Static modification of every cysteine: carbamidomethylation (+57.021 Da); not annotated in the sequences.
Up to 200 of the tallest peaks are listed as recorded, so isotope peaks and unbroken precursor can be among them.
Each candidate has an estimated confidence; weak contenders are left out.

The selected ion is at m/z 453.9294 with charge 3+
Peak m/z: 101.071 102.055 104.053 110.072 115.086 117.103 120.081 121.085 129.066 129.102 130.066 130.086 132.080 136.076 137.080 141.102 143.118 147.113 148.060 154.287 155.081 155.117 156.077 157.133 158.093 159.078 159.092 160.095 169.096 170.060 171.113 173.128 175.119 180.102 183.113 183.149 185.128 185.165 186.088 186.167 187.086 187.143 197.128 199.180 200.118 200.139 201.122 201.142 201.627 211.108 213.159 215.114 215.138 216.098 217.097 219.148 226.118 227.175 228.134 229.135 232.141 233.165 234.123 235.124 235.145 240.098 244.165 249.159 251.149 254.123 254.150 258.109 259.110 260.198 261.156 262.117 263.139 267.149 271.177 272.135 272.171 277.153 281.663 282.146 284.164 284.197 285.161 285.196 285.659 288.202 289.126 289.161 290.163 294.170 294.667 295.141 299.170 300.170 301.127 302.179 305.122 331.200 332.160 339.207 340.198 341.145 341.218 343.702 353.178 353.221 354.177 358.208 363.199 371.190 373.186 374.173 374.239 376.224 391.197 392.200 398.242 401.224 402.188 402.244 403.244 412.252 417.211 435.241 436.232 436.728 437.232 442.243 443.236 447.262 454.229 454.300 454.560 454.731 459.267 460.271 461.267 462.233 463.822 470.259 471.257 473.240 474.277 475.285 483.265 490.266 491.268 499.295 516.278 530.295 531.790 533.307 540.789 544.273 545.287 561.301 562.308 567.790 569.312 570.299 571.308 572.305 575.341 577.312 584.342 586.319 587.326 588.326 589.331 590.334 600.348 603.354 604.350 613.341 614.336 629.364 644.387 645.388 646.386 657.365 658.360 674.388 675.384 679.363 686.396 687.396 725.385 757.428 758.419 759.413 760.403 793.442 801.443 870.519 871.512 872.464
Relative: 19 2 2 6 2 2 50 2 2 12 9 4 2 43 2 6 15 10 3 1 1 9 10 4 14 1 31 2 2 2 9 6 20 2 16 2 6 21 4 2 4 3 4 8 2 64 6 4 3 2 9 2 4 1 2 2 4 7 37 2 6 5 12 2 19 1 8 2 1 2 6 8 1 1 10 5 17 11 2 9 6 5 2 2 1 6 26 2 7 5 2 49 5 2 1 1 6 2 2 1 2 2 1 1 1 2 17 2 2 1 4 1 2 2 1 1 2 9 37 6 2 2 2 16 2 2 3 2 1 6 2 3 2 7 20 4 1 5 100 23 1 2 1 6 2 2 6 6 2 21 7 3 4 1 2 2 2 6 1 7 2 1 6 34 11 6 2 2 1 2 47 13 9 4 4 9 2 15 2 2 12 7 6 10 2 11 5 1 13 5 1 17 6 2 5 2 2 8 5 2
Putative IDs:
1) NLYVIAVQGIGGR	99%
Elemental formula: C61H102N18O17
Precursor error: -0.5 ppm
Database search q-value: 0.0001
Source protein: Large ribosomal subunit protein uL14 (PSYICH_LOCUS8605, A0A9P0D0Y4)
Taxon: Psylliodes chrysocephalus
Order taken from the database: N1-L2
Ions assigned: 459.267: y5, 200.139: a2, 289.161: y3, 587.326: y6, 136.076: Imm-Y, 391.197: b3, 228.134: b2, 570.299: y6-NH3, 460.271: y5+i, 185.165: internal VI-CO, 490.266: b4, 175.119: y1, 235.145: internal YV-CO, 101.071: Imm-Q, 757.428: y8, 263.139: internal YV, 402.244: y4, 143.118: internal AV-CO, 158.093: y1-NH3, 588.326: y6+i, 686.396: y7, 571.308: y6-NH3+i, 674.388: b6, 657.365: b6-NH3, 272.135: y3-NH3, 171.113: internal AV, 603.354: b5, 589.331: y6+2i, 376.224: internal LYV, 213.159: internal VI, 870.519: y9, 447.262: internal YVIA, 491.268: b4+i, 299.170: internal AVQ, 392.200: b3+i, 185.128: internal IA, 232.141: y2, 284.197: internal VIA, 290.163: y3+i, 277.153: internal LY, 687.396: y7+i, 590.334: y6+3i, 201.142: a2+i, 186.088: internal QG, 157.133: internal IA-CO, 442.243: y5-NH3, 201.627: y4²⁺, 211.108: b2-NH3, 398.242: internal VQGI, 294.170: y6²⁺, 403.244: y4+i, 363.199: a3, 343.702: y7²⁺, 215.114: y2-NH3, 137.080: Imm-Y+i, 473.240: b4-NH3, 249.159: internal LY-CO, 586.319: b5-NH3, 229.135: b2+i, 186.167: internal VI-CO+i, 373.186: b3-H2O, 374.173: b3-NH3

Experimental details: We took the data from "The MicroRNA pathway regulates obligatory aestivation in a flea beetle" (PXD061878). Derived from Psylliodes chrysocephalus. Conditions of this sample: material: whole body, adult females (pool of 4). The protein sample was treated with trypsin for digestion. Mass spectrometer Q Exactive, fragmentation HCD.